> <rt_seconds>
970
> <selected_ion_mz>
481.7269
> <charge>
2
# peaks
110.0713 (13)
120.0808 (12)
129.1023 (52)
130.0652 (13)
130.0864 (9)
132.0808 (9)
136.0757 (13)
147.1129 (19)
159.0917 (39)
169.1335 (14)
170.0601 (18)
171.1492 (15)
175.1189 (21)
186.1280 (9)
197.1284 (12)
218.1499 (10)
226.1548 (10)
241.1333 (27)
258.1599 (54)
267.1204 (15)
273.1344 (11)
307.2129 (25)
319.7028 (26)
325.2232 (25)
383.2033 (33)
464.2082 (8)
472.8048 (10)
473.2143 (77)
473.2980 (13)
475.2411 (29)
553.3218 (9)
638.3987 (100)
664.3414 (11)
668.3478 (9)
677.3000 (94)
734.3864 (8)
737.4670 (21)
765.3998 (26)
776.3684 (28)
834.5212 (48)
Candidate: WVSDHYR
Est. probability: 98%
Other candidates: n/a
Mods: none; Calculated monoisotopic mass: 961.4406 Da; Error: -1.4 ppm; Species: Streptomyces albidoflavus; Precursor neutral mass: 961.439 Da
Peak labels: 110.0713 (Imm-H); 136.0757 (Imm-Y); 159.0917 (Imm-W); 175.1189 (y1); 258.1599 (a2); 473.2143 (precursor-17^2); 475.2411 (y3); 677.3000 (y5); 776.3684 (y6)

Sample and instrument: Proteins were cut into peptides with trypsin. Fragmentation: HCD; instrument: Orbitrap Exploris 480.